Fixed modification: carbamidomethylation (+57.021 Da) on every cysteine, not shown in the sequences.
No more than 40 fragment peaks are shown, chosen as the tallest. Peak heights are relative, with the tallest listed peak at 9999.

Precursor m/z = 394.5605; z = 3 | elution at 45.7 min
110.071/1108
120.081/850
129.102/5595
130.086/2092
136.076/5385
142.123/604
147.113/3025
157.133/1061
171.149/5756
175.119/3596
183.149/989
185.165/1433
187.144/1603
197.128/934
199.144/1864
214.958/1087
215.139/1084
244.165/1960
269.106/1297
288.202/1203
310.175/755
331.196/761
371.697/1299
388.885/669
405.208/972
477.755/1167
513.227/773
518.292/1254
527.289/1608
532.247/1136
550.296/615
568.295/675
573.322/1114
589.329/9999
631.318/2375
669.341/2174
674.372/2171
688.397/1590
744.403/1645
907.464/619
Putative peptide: no confident match

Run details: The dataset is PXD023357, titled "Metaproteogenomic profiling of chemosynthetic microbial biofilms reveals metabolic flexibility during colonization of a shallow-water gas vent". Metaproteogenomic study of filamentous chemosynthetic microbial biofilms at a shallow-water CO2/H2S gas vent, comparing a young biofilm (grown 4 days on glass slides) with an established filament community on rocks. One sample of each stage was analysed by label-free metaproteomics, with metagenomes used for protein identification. Recorded for this sample: organism: microbial mat metagenome (Epsilon- and Gammaproteobacteria); material: filamentous microbial biofilm; setting: shallow-water marine gas vent, about 3 m depth; extract: total protein, Laemmli buffer and urea, in-gel trypsin digest; method: label-free nanoLC-MS/MS, C18, Q Exactive HF, data-dependent acquisition. Digestion enzyme: trypsin.